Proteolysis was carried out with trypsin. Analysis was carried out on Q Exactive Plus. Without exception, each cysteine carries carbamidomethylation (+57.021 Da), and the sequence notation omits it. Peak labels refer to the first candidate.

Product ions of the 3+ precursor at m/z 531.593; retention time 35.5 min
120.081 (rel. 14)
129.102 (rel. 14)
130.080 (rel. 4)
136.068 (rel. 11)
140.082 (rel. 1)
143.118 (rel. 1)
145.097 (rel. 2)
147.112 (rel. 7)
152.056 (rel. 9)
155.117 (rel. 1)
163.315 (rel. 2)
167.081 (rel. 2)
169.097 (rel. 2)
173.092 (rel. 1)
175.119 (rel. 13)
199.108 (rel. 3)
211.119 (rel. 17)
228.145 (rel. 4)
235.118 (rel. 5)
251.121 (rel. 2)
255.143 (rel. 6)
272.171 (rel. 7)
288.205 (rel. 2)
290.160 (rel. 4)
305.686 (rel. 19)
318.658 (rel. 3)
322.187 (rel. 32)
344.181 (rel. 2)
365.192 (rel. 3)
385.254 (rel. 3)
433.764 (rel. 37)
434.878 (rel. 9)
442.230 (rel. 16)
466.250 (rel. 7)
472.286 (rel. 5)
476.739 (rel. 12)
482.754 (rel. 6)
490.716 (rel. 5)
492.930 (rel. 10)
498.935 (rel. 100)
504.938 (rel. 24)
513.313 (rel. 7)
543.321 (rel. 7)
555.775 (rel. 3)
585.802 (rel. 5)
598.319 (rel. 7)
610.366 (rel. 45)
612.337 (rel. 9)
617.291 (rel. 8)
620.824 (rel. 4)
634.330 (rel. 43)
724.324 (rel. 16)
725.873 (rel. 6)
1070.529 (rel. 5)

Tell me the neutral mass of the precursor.
1591.757 Da, i.e. (m/z − 1.00728) × 3.

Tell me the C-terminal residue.
The residue is arginine (R).

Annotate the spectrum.
175.12 (y1 +R), 272.17 (y2 +P), 385.25 (y3 +L), 472.29 (y4 +S), 543.32 (y5 +A), 228.15 (b2 +AR), 442.23 (b7++), 255.14 (y2-NH3), 585.80 (y10-H3PO4++), 634.33 (y11-H3PO4++), 211.12 (b2-NH3), 476.74 (b8-H3PO4++), 555.78 (b10-H3PO4++), 498.94 (precursor-H3PO4+++)

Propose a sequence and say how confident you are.
ARPWTRDS[Phospho]ASLPR
Est. probability: 98%

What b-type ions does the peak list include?
b2 and b7.

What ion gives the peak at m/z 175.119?
The ion y1 gives the peak at m/z 175.119; it corresponds to the last residue (R), charge 1+.

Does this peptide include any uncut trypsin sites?
No cut occurred after R6, so the count is 1.